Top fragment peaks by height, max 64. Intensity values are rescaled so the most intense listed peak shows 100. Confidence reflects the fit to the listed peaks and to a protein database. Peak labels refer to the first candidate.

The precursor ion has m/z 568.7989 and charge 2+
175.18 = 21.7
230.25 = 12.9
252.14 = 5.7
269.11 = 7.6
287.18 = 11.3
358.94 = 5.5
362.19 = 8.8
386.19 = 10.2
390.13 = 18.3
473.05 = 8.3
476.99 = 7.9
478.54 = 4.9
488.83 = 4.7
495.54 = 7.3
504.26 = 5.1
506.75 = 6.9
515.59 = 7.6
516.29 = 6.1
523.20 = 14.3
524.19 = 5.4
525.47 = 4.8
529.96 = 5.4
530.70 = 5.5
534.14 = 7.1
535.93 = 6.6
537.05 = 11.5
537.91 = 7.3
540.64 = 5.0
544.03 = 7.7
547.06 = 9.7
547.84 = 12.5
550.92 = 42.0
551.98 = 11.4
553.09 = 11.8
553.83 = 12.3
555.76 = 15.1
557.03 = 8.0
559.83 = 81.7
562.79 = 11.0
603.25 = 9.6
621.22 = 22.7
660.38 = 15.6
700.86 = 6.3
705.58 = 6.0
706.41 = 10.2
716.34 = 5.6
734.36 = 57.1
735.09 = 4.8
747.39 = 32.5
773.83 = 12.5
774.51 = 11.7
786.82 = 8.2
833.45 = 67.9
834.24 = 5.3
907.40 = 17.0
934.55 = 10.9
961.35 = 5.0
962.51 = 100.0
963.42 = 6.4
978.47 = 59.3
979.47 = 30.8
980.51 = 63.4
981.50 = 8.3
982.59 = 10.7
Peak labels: b7 962.51; prec-H2O^2+ 559.83; b6 833.45; b5 734.36; y7 747.39; b4 621.22; y1 175.18; b1 390.13; y6 660.38; y2-NH3 287.18; a5 706.41; y3-NH3 386.19; y5 or b4-H2O 603.25; a1 362.19; b3 534.14; b7 M+1 963.42; b5-H2O 716.34
Peptide candidates: {"[TMT6plex]-C[Carbamidomethyl]SGSLVER": "99%"}
Theoretical neutral mass: 1135.5858 Da
Precursor mass error: -2.3 ppm
Backbone bonds with an ion: 7 of 7
From protein: Albumin (Alb, P02770)
Residues: 501-508
Species: Rattus norvegicus
Observed mass: 1135.583 Da
Residues whose order the peaks leave open: none

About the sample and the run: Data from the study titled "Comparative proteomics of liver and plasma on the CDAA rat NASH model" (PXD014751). The analysed material came from Rattus norvegicus. Sample details: strain: Han Wistar (RjHan:WI); time: 12 weeks on diet; diet: CDAA and CSAA animals mixed in one TMT plex. Protein digestion was performed with trypsin. Note that the data were acquired on Orbitrap Fusion Lumos with CID fragmentation. Fragments were measured at unit resolution, so match them within 0.5 m/z.